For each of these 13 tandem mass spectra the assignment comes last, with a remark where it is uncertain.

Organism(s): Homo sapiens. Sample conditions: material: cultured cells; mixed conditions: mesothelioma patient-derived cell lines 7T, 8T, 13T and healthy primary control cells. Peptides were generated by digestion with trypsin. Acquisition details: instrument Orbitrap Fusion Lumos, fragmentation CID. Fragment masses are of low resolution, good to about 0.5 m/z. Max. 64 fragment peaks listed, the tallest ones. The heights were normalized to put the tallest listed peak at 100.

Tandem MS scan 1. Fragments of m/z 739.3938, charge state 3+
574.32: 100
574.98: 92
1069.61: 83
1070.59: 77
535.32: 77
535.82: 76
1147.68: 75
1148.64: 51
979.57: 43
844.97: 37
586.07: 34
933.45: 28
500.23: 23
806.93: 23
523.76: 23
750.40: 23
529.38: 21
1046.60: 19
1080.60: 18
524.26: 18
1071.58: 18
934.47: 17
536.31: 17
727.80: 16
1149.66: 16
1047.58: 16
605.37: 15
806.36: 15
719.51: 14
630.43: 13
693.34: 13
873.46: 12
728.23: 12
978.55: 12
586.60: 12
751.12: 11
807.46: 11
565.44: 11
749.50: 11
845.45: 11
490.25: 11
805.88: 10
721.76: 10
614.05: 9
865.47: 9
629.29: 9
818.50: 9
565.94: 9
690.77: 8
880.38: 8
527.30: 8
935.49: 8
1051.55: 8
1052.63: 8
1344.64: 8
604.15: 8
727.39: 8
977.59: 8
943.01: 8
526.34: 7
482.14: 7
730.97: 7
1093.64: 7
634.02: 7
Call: [TMTpro]-DLN[Deamidated]GIDLTPVQDTPVASR (85%)
Ion assignments: 529.38 [y5], 630.43 [y6], 873.46 [y8], 1069.61 [y10], 535.32 [y10²⁺], 586.07 [y11²⁺], 818.50 [b5], 933.45 [b6], 1046.60 [b7], 1147.68 [b8], 574.32 [b8²⁺], 1051.55 [y10-H2O], 526.34 [y10-H2O²⁺], 614.05 [b9-H2O²⁺], 934.47 [b6 13C], 1047.58 [b7 13C], 1148.64 [b8 13C]

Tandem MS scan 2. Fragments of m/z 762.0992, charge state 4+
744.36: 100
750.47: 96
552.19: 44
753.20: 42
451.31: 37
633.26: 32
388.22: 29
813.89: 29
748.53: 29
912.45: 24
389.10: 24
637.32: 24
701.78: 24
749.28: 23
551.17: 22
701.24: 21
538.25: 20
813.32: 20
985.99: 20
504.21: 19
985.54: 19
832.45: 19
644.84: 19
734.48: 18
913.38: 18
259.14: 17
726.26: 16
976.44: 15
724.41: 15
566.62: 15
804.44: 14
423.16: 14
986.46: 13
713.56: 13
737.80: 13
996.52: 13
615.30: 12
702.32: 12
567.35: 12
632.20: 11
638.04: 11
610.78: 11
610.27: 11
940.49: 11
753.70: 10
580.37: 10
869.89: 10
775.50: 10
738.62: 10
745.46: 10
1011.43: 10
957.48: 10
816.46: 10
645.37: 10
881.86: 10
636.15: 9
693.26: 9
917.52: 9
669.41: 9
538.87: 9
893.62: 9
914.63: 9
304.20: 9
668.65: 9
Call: [TMTpro]-AYEEDYGSSLEEDIQADTSGYLER at M+1 (99%)
Ion assignments: 304.20 [y2], 580.37 [y4], 637.32 [y5], 724.41 [y6], 940.49 [y8], 1011.43 [y9], 813.32 [y14²⁺], 869.89 [y15²⁺], 985.54 [y18²⁺], 912.45 [b5]

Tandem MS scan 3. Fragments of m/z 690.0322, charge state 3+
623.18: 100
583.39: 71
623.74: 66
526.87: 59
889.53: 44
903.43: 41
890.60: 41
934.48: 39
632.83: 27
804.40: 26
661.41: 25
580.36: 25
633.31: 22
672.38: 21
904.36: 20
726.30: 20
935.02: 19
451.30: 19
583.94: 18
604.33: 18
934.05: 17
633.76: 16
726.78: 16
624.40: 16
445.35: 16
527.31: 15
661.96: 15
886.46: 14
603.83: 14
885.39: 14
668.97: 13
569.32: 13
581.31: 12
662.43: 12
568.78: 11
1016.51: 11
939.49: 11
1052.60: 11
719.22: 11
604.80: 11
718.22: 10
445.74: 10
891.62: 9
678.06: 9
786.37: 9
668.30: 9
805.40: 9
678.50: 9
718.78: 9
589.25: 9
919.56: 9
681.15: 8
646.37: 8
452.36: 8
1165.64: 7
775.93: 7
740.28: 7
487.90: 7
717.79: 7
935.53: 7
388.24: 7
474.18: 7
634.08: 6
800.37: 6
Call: [TMTpro]-YINEN[Deamidated]LIVNTDELGR (60%); [TMTpro]-YIN[Deamidated]ENLIVNTDELGR (35%)
These differ only in where the modification sits.
Ion assignments (first sequence): 474.18 [y4], 589.25 [y5], 804.40 [y7], 903.43 [y8], 1016.51 [y9], 623.18 [y11²⁺], 939.49 [b5], 1052.60 [b6], 526.87 [b6²⁺], 1165.64 [b7], 583.39 [b7²⁺], 632.83 [b8²⁺], 740.28 [b10²⁺], 672.38 [y6-H2O], 623.74 [b8-H2O²⁺], 805.40 [y7 13C], 904.36 [y8 13C]

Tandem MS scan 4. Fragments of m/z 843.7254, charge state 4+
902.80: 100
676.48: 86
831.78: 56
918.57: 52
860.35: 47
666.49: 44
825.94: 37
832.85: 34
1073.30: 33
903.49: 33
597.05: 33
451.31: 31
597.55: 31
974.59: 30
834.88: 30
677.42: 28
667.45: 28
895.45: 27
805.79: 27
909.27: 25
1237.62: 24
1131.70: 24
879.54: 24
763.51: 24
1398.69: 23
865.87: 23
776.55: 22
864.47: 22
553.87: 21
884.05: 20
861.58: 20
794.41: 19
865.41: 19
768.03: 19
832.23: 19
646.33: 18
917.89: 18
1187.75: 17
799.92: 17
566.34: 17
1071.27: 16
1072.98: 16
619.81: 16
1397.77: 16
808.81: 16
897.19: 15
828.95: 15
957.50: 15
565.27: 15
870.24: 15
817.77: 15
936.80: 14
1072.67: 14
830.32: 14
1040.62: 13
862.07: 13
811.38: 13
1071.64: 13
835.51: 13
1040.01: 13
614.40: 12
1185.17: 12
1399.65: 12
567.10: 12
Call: [TMTpro]-VFQSLPHEN[Deamidated]K[TMTpro]PLTLSNYQTNK[TMTpro] (45%); [TMTpro]-VFQSLPHENK[TMTpro]PLTLSNYQTNK[TMTpro] at M+1 (30%); [TMTpro]-VFQSLPHENK[TMTpro]PLTLSN[Deamidated]YQTNK[TMTpro] (15%)
Ion assignments (first sequence): 451.31 [y1], 565.27 [y2], 666.49 [y3], 794.41 [y4], 957.50 [y5], 1071.64 [y6], 831.78 [y16³⁺], 879.54 [b5], 895.45 [b10²⁺], 597.55 [b10³⁺], 768.03 [b15³⁺], 860.35 [b17³⁺], 902.80 [b18³⁺], 936.80 [b19³⁺], 974.59 [b20³⁺], 776.55 [y4-H2O]

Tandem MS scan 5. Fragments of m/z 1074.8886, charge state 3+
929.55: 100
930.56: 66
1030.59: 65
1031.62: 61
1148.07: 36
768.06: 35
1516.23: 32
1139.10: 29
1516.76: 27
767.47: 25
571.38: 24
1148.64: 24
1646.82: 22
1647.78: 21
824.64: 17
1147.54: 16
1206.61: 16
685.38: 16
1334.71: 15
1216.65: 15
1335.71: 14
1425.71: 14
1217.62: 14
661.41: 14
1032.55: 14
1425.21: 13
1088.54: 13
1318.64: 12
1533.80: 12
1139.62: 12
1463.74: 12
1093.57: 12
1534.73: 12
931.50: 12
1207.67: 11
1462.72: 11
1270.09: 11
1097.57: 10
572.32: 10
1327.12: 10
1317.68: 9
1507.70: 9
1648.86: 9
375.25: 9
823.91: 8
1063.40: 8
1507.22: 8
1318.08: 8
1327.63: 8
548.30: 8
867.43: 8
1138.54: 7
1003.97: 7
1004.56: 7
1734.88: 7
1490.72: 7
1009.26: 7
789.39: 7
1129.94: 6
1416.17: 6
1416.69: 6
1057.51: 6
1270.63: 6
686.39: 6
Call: [TMTpro]-SGVISDTELQQALSN[Deamidated]GTWTPFNPVTVR (80%)
Ion assignments: 375.25 [y3], 571.38 [y5], 685.38 [y6], 929.55 [y8], 1030.59 [y9], 1216.65 [y10], 1317.68 [y11], 789.39 [y14²⁺], 1009.26 [y18²⁺], 1129.94 [y20²⁺], 548.30 [b3], 661.41 [b4], 1093.57 [b8], 1206.61 [b9], 1334.71 [b10], 1462.72 [b11], 1533.80 [b12], 767.47 [b12²⁺], 1646.82 [b13], 823.91 [b13²⁺], 867.43 [b14²⁺], 1003.97 [b17²⁺], 1148.07 [b19²⁺], 1270.09 [b21²⁺], 1327.12 [b22²⁺], 1425.21 [b24²⁺], 1516.76 [b12-NH3], 1138.54 [b19-H2O²⁺], 1516.23 [b26-H2O²⁺], 572.32 [y5 13C], 686.39 [y6 13C], 930.56 [y8 13C], 1207.67 [b9 13C], 1335.71 [b10 13C], 1463.74 [b11 13C], 1534.73 [b12 13C], 1647.78 [b13 13C]

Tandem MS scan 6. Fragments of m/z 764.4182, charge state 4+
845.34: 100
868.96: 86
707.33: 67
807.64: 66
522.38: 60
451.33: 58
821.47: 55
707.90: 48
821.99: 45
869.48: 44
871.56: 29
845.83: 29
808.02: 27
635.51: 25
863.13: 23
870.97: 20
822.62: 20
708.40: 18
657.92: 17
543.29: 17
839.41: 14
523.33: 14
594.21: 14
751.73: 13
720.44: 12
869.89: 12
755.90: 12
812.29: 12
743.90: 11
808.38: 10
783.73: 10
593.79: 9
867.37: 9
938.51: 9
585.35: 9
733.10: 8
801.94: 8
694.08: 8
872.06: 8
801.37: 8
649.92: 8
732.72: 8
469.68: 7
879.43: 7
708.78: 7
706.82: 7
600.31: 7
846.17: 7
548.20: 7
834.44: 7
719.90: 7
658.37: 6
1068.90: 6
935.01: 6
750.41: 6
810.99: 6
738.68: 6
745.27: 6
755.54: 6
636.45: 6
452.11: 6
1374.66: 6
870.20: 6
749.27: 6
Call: [TMTpro]-TC[Carbamidomethyl]TTVAFTQVN[Deamidated]SEDK[TMTpro]GALAK[TMTpro] (95%)
Ion assignments: 451.33 [y1], 522.38 [y2], 635.51 [y3], 720.44 [y8²⁺], 821.47 [y10²⁺], 870.97 [y11²⁺], 935.01 [y12²⁺], 867.37 [b5], 938.51 [b6], 707.33 [b10²⁺], 808.38 [b12²⁺], 750.41 [b4-H2O], 755.90 [b11-H2O²⁺], 839.41 [a5], 523.33 [y2 13C], 636.45 [y3 13C]

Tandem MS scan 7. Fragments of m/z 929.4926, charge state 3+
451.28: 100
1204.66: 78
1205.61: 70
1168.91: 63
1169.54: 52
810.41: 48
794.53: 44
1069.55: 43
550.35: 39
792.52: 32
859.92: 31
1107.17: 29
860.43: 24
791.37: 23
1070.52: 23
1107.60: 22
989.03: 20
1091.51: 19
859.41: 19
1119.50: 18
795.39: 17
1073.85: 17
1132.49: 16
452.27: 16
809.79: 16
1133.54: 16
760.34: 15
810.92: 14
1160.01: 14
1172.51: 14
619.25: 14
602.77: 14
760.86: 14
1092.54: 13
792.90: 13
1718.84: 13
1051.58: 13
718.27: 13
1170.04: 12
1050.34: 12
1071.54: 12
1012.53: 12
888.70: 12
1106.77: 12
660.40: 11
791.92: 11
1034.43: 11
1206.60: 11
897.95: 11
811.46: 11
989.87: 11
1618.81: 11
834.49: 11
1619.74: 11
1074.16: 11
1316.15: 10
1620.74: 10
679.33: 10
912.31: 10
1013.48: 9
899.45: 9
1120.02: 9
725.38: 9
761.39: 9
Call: [TMTpro]-VNAAMN[Deamidated]GQLPFAVVGSMDEVK[TMTpro] (90%)
Ion assignments: 451.28 [y1], 550.35 [y2], 679.33 [y3], 794.53 [y4], 1012.53 [y6], 1069.55 [y7], 791.92 [y12²⁺], 660.40 [b4], 791.37 [b5], 1091.51 [b8], 1204.66 [b9], 760.34 [b12²⁺], 1618.81 [b13], 810.41 [b13²⁺], 859.92 [b14²⁺], 1119.50 [b19²⁺], 1168.91 [b20²⁺], 1051.58 [y7-H2O], 452.27 [y1 13C], 795.39 [y4 13C], 1013.48 [y6 13C], 1070.52 [y7 13C], 1092.54 [b8 13C], 1205.61 [b9 13C], 1619.74 [b13 13C]

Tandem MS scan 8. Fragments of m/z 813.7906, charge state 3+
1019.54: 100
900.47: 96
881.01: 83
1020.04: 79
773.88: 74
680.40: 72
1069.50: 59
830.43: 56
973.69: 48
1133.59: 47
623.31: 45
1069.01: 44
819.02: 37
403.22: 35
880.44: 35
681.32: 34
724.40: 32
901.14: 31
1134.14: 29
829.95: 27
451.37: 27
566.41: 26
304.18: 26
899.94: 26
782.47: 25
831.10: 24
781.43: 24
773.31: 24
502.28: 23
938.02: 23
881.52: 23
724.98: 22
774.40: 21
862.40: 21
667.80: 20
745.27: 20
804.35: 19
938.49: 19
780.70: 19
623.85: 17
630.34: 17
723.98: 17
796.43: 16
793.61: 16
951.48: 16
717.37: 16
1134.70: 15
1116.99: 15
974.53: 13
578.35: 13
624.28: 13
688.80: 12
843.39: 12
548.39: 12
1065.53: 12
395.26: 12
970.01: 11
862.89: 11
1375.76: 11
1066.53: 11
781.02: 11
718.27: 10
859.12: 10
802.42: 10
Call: [TMTpro]-LQERTSGGLLSEAPNEK[TMTpro] at M+2 (70%)
Ion assignments: 451.37 [y1], 862.40 [y5], 804.35 [y13²⁺], 1019.54 [b6], 1133.59 [b8], 623.85 [b9²⁺], 680.40 [b10²⁺], 724.40 [b11²⁺]

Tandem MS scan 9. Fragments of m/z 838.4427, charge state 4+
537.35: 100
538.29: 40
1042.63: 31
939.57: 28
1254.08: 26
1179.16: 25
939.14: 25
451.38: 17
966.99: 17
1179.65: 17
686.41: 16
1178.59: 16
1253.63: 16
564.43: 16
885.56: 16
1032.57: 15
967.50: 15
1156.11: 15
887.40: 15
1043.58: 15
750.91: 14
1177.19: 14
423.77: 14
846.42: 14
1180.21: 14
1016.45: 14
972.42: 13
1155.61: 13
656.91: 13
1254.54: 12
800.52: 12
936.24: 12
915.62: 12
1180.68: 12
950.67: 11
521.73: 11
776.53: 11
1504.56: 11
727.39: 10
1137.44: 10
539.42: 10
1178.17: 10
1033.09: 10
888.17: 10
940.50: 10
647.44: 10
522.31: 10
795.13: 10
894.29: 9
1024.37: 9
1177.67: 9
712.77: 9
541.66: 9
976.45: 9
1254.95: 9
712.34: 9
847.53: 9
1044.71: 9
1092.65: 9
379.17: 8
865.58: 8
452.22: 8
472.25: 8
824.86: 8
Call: [TMTpro]-AAGLSAAPVPTAPAAGAPLMDFGNDFVPPAPR (60%)
Ion assignments: 537.35 [y5], 972.42 [y19²⁺], 1253.63 [y25²⁺], 846.42 [b7], 1042.63 [b9], 686.41 [b5-H2O], 936.24 [b19-H2O²⁺ or y18²⁺], 538.29 [y5 13C], 847.53 [b7 13C], 1043.58 [b9 13C]

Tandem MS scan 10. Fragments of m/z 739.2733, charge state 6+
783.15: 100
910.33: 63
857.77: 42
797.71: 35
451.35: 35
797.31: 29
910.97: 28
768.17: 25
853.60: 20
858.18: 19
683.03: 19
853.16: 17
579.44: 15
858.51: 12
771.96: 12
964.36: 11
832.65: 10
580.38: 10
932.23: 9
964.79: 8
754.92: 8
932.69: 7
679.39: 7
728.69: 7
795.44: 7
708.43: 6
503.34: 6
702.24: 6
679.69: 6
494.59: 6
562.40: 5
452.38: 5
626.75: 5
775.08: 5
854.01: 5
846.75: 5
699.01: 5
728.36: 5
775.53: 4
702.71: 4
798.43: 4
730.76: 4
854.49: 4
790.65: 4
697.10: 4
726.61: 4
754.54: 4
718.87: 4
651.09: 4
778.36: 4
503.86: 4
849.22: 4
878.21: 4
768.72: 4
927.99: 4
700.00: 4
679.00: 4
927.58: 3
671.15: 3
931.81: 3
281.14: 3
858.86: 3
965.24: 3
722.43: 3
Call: [TMTpro]-LIPAPLPDTTALGRK[TMTpro]PSLPGQWVDLPPPLAGSLK[TMTpro] at M+2 (20%); [TMTpro]-LIPAPLPDTTALGRK[TMTpro]PSLPGQ[Deamidated]WVDLPPPLAGSLK[TMTpro] at M+1 (15%)
The 1 Da shift has two readings: isotope or deamidation.
Ion assignments (first sequence): 451.35 [y1], 708.43 [y4], 783.15 [b13²⁺], 503.34 [a2], 452.38 [y1 13C]

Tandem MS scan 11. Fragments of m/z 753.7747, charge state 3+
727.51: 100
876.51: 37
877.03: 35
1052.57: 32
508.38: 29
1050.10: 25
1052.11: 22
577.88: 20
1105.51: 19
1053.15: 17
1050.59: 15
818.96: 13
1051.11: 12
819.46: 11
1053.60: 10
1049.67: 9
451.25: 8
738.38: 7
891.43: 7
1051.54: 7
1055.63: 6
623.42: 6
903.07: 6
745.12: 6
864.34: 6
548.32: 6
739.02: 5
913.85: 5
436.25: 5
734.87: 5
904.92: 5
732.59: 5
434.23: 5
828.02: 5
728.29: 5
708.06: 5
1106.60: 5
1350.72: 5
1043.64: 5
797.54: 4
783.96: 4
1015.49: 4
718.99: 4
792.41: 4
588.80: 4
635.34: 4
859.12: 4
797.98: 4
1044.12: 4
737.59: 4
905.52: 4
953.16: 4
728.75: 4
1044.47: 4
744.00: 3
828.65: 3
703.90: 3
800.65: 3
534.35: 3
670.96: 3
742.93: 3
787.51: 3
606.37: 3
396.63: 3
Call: [TMTpro]-EATWVVDVK[TMTpro]N[Deamidated]GK[TMTpro] (99%)
Ion assignments: 451.25 [y1], 508.38 [y2], 623.42 [y3], 1055.63 [y4], 577.88 [y5²⁺], 635.34 [y6²⁺], 792.41 [b4], 891.43 [b5], 1105.51 [b7], 819.46 [b9²⁺], 876.51 [b10²⁺], 1106.60 [b7 13C]

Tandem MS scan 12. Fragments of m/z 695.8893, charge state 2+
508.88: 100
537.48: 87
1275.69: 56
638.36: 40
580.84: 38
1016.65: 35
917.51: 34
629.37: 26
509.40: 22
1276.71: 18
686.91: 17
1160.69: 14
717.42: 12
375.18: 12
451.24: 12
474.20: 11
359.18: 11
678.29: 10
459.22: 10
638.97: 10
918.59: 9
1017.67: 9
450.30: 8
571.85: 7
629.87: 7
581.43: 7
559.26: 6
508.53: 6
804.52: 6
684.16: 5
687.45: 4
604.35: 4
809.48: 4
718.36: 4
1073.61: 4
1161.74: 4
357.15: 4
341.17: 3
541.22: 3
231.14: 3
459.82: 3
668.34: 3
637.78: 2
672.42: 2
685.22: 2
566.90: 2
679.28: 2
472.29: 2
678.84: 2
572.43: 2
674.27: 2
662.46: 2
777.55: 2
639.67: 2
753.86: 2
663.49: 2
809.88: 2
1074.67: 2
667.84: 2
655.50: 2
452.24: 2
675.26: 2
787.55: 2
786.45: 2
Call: [TMTpro]-N[Deamidated]ALLSLVGSDP (95%)
Ion assignments: 231.14 [y2], 375.18 [y4], 674.27 [y7], 604.35 [b3], 717.42 [b4], 804.52 [b5], 917.51 [b6], 1016.65 [b7], 1073.61 [b8], 1160.69 [b9], 1275.69 [b10], 357.15 [y4-H2O], 786.45 [b5-H2O], 474.20 [y5 or b2-NH3], 686.91 [precursor-H2O²⁺], 718.36 [b4 13C], 918.59 [b6 13C], 1017.67 [b7 13C], 1074.67 [b8 13C], 1161.74 [b9 13C], 1276.71 [b10 13C]

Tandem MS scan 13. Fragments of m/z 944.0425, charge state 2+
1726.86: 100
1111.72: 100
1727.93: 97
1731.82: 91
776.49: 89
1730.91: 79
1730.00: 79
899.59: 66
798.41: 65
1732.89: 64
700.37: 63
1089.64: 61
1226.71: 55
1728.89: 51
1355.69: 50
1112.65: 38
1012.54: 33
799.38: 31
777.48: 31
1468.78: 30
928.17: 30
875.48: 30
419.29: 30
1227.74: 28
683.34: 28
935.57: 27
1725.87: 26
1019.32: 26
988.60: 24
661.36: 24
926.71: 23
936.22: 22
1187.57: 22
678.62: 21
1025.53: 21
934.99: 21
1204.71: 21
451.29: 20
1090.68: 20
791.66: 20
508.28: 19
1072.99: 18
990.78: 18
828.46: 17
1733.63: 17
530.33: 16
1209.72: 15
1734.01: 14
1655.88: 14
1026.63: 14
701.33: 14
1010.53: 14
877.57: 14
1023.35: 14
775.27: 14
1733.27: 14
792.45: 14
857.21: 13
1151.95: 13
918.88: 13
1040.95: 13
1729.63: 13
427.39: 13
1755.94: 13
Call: no reliable match